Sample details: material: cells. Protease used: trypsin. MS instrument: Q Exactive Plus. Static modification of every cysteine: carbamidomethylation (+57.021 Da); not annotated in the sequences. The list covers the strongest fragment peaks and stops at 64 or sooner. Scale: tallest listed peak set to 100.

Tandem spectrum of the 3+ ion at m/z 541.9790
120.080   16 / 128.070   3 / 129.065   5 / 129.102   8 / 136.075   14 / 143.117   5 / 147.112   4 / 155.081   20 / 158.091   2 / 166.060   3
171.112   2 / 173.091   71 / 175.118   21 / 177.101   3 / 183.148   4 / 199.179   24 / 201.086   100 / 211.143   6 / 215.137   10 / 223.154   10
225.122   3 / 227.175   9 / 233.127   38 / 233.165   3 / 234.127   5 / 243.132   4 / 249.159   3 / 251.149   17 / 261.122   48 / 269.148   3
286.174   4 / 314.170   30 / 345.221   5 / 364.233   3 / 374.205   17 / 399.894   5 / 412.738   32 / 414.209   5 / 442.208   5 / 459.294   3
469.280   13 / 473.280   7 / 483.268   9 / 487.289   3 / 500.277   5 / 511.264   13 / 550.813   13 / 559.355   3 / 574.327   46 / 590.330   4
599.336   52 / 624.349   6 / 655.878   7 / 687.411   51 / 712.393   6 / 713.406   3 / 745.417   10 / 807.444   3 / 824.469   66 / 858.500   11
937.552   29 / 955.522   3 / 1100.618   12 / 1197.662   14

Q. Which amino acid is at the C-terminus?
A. Arginine (R)

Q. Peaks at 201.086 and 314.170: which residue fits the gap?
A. Here the gap is 113.084, a match for leucine or isoleucine (L/I) with its residue mass of 113.084.

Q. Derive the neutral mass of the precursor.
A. 1622.915 Da [(m/z − 1.00728) × 3].

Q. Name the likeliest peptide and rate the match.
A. AELLPYLHITQAVR [high, 99%]

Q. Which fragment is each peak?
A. 201.086 -> b2 | 173.091 -> a2 | 824.469 -> y7 | 599.336 -> y10++ | 687.411 -> y6 | 261.122 -> int. PY | 574.327 -> y5 | 233.127 -> int. PY-CO | 412.738 -> y7++ | 314.170 -> b3 | 937.552 -> y8 | 199.179 -> int. LL-CO | 175.118 -> y1 | 374.205 -> int. LPY | 251.149 -> int. LH | 1197.662 -> y10 | 136.075 -> Y immonium | 469.280 -> y8++ | 511.264 -> int. PYLH | 550.813 -> y9++ | 1100.618 -> y9 | 223.154 -> int. LH-CO | 215.137 -> int. IT | 227.175 -> int. LL | 473.280 -> y4 | 655.878 -> y11++ | 624.349 -> int. PYLHI | 211.143 -> int. LP | 143.117 -> int. AV-CO | 414.209 -> int. YLH | 345.221 -> y3 | 183.148 -> int. LP-CO | 590.330 -> y10-H2O++ | 243.132 -> int. EL | 286.174 -> a3 | 807.444 -> y7-NH3 | 225.122 -> int. EL-H2O | 487.289 -> int. LLPY | 364.233 -> int. LHI | 171.112 -> int. AV | 158.091 -> y1-NH3

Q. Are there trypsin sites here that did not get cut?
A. No site was missed.

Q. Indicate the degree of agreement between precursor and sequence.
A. Using the theoretical m/z of 541.9788, one obtains an error of +0.5 ppm.

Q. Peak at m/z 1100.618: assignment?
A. m/z 1100.618 = y9; the last 9 residues (YLHITQAVR), charge 1+.